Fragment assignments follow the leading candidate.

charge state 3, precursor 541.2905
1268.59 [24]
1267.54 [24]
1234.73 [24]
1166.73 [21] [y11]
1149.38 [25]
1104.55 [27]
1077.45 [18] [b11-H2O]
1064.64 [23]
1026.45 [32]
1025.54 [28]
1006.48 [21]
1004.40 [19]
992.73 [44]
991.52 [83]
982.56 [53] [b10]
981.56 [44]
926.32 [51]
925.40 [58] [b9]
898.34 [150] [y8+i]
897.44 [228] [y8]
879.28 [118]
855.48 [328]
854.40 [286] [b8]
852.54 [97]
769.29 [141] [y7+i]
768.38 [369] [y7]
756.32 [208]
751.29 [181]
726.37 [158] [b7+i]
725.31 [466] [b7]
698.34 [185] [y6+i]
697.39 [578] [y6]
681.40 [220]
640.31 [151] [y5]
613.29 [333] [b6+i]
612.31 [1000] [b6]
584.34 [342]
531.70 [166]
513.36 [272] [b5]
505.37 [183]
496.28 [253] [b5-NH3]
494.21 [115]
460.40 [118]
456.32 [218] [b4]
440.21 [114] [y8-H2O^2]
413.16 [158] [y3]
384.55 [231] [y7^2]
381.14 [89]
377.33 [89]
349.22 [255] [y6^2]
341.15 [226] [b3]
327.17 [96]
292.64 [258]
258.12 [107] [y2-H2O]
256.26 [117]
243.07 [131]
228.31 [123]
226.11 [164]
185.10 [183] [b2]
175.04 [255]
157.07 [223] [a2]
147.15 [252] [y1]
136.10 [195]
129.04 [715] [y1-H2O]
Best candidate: AIRDGVIEAGINHEK [probable]
Elemental formula: C69H116N22O23 | Monoisotopic mass: 1620.8584 Da | Backbone bonds with an ion: 11 of 14 | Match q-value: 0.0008 | Neutral mass: 1620.850 Da | Order taken from the database: A1-I2, I11-N12, H13-E14

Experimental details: The sample derives from Xenopus laevis. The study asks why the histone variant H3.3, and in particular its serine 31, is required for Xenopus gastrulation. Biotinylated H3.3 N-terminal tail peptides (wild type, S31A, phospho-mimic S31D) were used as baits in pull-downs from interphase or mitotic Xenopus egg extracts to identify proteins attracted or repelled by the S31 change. Digestion protease: trypsin. Acquired on Orbitrap Fusion with HCD. Low-resolution MS/MS; allow 0.5 m/z on fragment masses.